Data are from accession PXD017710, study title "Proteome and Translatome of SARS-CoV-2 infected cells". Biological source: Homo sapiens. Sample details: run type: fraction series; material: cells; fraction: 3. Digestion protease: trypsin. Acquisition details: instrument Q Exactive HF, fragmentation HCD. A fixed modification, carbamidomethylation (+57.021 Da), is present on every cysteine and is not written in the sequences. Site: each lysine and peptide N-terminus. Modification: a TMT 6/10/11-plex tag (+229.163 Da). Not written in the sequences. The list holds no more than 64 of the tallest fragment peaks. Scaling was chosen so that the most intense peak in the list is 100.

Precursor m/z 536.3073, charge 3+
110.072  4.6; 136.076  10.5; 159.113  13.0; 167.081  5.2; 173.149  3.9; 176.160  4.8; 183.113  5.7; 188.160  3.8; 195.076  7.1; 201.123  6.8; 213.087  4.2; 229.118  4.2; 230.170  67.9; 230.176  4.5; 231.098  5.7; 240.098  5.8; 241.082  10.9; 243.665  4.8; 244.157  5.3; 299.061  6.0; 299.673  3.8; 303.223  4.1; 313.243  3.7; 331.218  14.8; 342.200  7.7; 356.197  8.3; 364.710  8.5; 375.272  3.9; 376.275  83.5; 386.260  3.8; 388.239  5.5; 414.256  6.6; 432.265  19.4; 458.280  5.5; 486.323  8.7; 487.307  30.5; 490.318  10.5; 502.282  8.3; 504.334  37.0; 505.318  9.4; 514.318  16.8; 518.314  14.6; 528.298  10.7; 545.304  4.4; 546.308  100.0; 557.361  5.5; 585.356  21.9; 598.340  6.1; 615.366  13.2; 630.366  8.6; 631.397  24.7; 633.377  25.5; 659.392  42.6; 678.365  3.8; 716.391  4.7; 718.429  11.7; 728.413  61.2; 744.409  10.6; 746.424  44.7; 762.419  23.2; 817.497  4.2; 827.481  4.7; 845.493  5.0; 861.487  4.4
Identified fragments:
m/z 183.113: int(LS-H2O)
m/z 201.123: int(LS)
m/z 229.118: int(VE)
m/z 230.170: tag ion
m/z 244.157: y2-NH3++
m/z 303.223: a1+
m/z 331.218: b1+
m/z 376.275: y1+
m/z 414.256: b2-H2O+
m/z 432.265: b2+
m/z 486.323: y2-H2O+
m/z 487.307: y2-NH3+
m/z 504.334: y2+
m/z 518.314: a3+
m/z 528.298: b3-H2O+
m/z 546.308: b3+
m/z 615.366: y3-H2O+
m/z 631.397: a4+
m/z 633.377: y3+
m/z 659.392: b4+
m/z 718.429: a5+
m/z 728.413: b5-H2O+
m/z 744.409: y4-H2O+
m/z 746.424: b5+
m/z 762.419: y4+
m/z 817.497: a6+
m/z 827.481: b6-H2O+
m/z 845.493: b6+
m/z 861.487: y5+
Likeliest peptide: TTNLSVEEQK, 0.99
Mods: only the fixed ones
Theoretical neutral mass: 1605.8979 Da
Error: +1.3 ppm
Share of listed intensity explained: 74%
Cleavages seen: 9 of 9
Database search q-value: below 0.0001
Protein: Polypeptide N-acetylgalactosaminyltransferase 3 (GALNT3, Q14435)
Position in protein: 130-139
Protein's organism: Homo sapiens